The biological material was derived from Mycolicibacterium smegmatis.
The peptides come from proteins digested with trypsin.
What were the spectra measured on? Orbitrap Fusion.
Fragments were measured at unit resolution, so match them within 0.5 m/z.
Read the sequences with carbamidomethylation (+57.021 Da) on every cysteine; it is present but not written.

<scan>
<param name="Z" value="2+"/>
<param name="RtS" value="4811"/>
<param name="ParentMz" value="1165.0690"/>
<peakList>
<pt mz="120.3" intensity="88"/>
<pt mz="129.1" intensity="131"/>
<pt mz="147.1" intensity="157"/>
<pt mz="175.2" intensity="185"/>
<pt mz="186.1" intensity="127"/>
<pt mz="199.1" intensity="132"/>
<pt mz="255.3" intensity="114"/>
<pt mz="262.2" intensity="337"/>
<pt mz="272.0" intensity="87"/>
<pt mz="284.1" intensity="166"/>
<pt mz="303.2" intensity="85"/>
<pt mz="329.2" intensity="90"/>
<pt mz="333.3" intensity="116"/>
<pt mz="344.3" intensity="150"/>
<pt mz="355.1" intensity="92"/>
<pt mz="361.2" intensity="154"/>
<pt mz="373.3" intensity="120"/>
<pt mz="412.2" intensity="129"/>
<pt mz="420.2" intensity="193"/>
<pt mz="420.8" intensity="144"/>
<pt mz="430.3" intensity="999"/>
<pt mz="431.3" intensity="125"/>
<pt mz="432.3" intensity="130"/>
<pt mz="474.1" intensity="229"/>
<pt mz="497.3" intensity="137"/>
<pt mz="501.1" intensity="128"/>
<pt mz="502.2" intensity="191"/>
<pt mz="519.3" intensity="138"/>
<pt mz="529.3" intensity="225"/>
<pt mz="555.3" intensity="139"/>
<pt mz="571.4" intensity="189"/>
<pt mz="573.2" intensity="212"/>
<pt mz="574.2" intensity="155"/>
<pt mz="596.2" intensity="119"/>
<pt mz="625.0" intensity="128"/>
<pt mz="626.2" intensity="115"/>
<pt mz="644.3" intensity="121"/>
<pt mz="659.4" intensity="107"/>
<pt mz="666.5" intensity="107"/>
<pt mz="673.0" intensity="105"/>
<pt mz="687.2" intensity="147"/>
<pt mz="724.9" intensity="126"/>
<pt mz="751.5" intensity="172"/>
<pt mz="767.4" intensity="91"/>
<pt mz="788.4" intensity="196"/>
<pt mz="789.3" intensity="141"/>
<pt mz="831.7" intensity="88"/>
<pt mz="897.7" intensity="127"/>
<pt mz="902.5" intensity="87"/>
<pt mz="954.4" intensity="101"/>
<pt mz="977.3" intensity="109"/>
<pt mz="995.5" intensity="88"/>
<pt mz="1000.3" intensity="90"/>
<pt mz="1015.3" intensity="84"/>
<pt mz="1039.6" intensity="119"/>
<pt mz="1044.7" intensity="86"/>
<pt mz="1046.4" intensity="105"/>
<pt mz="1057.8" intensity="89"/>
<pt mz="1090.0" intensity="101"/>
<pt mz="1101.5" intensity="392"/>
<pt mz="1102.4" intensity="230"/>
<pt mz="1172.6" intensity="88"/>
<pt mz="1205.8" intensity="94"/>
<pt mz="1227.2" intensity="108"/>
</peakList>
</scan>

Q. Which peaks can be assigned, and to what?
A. y4 (430.3) | y11 (1101.5) | y2 (262.2) | y11 13C (1102.4) | y5 (529.3) | b6-17 (573.2) | y8 (788.4) | b4 (420.2) | b5-17 (502.2) | y1 (147.1) | b5 (519.3) | y1-18 (129.1) | y4-18 (412.2) | y4 13C (431.3) | y6 (644.3) | y3 (333.3) | y12 (1172.6)

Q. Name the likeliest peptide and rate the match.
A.
* GTFNVANPVGSLAPTDGSDVPADK | high, 99%

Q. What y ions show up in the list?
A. y1, y2, y3, y4, y5, y6, y8, y11 and y12.